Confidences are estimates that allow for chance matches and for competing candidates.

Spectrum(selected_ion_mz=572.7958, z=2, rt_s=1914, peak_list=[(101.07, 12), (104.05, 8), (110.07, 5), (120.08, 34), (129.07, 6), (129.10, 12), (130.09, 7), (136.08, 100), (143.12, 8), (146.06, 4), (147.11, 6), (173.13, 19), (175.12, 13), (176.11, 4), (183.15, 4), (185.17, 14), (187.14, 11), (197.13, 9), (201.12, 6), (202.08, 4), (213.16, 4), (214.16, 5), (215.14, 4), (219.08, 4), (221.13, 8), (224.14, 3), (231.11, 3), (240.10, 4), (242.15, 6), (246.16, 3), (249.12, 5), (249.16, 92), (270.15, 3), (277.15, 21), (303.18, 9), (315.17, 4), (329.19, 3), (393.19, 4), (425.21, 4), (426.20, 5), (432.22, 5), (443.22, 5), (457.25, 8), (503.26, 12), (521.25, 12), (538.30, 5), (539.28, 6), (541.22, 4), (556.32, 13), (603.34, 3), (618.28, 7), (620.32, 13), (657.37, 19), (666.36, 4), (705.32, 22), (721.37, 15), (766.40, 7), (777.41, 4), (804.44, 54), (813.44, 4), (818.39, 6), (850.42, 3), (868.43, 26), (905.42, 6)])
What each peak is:
ion	m/z
imm(Y)	136.08
a2	249.16
y7-CH4SO	804.44
imm(F)	120.08
y7	868.43
b2	277.15
y6-CH4SO	657.37
int(TV-CO)	173.13
y6	721.37
y1	175.12
y5-CH4SO	556.32
y5	620.32
imm(Q)	101.07
y4	521.25
y4-CH4SO	457.25
int(FT-CO)	221.13
imm(M)	104.05
int(TV)	201.12
int(FT)	249.12
y3	393.19
int(M[Oxidation]A)	219.08
int(FT-H2O)	231.11
y7-H2O	850.42
y2	246.16
y3-CH4SO	329.19
Proposed sequence: YIFTVQM[Oxidation]AR
Match confidence: almost certain, 99%
Modified residues: oxidation on M7; Elemental formula: C52H81N13O14S; Calculated monoisotopic mass: 1143.5747 Da; Mass error: +2.1 ppm; Backbone bonds with an ion: 7 of 8; Protein: Cystatin (CYT, B5X5W9); Residues: 76-84; Residues the ladder does not order: Y1-I2

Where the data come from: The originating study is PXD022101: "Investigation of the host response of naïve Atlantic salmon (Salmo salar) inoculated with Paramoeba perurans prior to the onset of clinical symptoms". The sample was taken from Salmo salar. Conditions of this sample: material: blood serum. Proteins were proteolysed with trypsin. Spectra were recorded on Q Exactive using HCD fragmentation.